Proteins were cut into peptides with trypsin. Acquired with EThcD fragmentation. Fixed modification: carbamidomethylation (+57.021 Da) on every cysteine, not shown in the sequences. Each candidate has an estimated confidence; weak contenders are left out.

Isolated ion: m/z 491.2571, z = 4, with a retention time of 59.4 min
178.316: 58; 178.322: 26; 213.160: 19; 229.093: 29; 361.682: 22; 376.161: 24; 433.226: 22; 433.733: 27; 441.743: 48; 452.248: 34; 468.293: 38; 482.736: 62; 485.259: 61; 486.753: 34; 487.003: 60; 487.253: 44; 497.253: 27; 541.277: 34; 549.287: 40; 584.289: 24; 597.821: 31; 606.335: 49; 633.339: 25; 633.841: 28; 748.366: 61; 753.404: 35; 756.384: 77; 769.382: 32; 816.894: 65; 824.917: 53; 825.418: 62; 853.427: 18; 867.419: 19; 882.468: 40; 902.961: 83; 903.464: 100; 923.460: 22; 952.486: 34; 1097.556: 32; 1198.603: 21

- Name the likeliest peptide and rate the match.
  VLTHADDIQSTLAEHGVR
Est. probability: 99%
Runners-up: none found

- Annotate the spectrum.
  213.160	b2
433.226	b8(2+)
433.733	z8(2+)
441.743	y8(2+)
452.248	z4
468.293	c4
485.259	y9(2+)
486.753	parent-H2O(4+)
487.003	parent-NH3(4+)
487.253	parent-NH3(4+)+i
497.253	b9(2+)
541.277	z10(2+)
549.287	y10(2+)
597.821	z11(2+)
748.366	z14(2+)
769.382	c7
816.894	z15(2+)
853.427	c16(2+)
867.419	z16(2+)
902.961	c17(2+)
903.464	c17(2+)+i
923.460	y17-NH3(2+)
952.486	y9-NH3
1198.603	c11

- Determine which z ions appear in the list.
  z4, z8, z10, z11, z14, z15 and z16.

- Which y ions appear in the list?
  y8, y9 and y10.

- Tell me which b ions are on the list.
  b2, b8 and b9.

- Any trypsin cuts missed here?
  No.